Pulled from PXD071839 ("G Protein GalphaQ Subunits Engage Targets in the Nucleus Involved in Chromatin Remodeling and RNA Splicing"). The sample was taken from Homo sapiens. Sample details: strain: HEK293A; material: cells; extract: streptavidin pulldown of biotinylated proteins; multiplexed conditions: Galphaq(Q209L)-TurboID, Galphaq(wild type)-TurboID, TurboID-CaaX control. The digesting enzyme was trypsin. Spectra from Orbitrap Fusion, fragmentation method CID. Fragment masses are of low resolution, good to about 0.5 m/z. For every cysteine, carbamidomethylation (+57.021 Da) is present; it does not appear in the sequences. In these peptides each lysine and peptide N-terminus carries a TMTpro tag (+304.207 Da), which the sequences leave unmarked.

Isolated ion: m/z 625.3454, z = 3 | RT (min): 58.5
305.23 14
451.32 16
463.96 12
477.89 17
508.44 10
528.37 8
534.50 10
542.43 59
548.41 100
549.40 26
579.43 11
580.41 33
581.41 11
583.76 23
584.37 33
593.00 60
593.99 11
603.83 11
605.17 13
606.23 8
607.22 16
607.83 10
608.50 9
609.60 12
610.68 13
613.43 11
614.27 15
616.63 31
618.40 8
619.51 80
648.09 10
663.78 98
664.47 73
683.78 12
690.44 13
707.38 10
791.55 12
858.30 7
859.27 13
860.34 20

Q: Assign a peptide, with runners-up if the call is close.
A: SSSGPPHETAAPK
Conf.: firm

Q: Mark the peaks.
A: 451.32: y1, 548.41: y2, 690.44: y4, 791.55: y5, 477.89: b7++, 542.43: b8++, 593.00: b9++, 663.78: b11++, 549.40: y2 iso1

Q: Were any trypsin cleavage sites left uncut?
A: The peptide contains none.

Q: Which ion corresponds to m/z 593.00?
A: The annotation at m/z 593.00 is b9++, which stands for the first 9 residues (SSSGPPHET), charge 2+.

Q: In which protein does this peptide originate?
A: Nuclear receptor corepressor 2 (NCOR2, Q9Y618), residues 1296 to 1308.

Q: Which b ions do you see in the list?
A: b7, b8, b9 and b11.